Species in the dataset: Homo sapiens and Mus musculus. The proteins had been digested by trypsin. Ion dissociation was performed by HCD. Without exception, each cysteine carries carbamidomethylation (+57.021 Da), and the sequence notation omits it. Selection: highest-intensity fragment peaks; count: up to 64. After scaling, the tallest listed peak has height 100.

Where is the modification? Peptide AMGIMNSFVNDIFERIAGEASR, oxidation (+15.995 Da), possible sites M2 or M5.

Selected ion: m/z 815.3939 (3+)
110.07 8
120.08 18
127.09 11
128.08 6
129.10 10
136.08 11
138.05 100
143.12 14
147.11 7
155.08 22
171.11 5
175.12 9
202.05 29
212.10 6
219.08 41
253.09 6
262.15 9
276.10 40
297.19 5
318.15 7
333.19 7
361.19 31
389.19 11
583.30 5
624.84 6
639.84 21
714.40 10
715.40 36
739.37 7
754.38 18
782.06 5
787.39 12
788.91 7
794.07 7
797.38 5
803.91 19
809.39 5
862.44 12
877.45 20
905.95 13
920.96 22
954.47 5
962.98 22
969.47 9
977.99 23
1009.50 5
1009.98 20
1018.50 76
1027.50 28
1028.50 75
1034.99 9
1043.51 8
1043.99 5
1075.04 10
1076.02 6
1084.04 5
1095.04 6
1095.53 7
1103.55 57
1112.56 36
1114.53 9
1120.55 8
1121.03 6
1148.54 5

Localization to M2 is in line with b2 at 219.08, b3 at 276.10 and y18²⁺ at 1028.50; localization to M5 is not. The residue carrying it is M2: AM[Oxidation]GIMNSFVNDIFERIAGEASR.

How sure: firm, 99%
Ions assigned:
* 120.08 = immonium F
* 155.08 = b2-CH4SO
* 175.12 = y1
* 212.10 = b3-CH4SO
* 219.08 = b2
* 276.10 = b3
* 318.15 = int. M[Oxidation]GI
* 333.19 = y3
* 361.19 = a4
* 389.19 = b4
* 624.84 = y11²⁺
* 739.37 = y13²⁺
* 788.91 = y14²⁺
* 794.07 = precursor-CH4SO³⁺
* 809.39 = precursor-H2O³⁺
* 862.44 = y15²⁺
* 905.95 = y16²⁺
* 962.98 = y17²⁺
* 1028.50 = y18²⁺